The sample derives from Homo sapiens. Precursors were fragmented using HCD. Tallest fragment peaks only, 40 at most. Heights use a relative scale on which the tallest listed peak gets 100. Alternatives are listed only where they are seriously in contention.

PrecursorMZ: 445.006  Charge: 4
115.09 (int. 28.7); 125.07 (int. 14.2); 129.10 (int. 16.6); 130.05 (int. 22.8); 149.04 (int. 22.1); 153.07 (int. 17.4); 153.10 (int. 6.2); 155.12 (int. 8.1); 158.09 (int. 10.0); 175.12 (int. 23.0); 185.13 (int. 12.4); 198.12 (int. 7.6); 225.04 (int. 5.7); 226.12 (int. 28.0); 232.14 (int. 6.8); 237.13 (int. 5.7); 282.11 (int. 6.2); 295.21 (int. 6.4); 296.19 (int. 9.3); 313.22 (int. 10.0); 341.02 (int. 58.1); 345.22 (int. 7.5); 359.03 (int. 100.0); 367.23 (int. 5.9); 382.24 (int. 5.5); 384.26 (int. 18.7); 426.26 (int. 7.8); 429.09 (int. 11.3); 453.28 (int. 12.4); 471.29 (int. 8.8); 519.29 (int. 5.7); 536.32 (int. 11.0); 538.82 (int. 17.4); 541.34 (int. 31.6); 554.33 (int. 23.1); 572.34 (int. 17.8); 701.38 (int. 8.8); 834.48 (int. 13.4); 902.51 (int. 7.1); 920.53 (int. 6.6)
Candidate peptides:
* KLAASTEPQGPRPVLGR [confident, 99%]
Modified residues: none
Intensity explained: 37%
Neutral mass: 1775.995 Da
Peaks accounted for:
* 175.12 = y1
* 232.14 = y2
* 345.22 = y3
* 541.34 = y5
* 426.26 = y8²⁺
* 538.82 = y10²⁺
* 313.22 = b3
* 384.26 = b4
* 471.29 = b5
* 572.34 = b6
* 701.38 = b7
* 158.09 = y1-NH3
* 834.48 = y8-NH3
* 295.21 = b3-H2O
* 296.19 = b3-NH3
* 367.23 = b4-NH3
* 453.28 = b5-H2O
* 554.33 = b6-H2O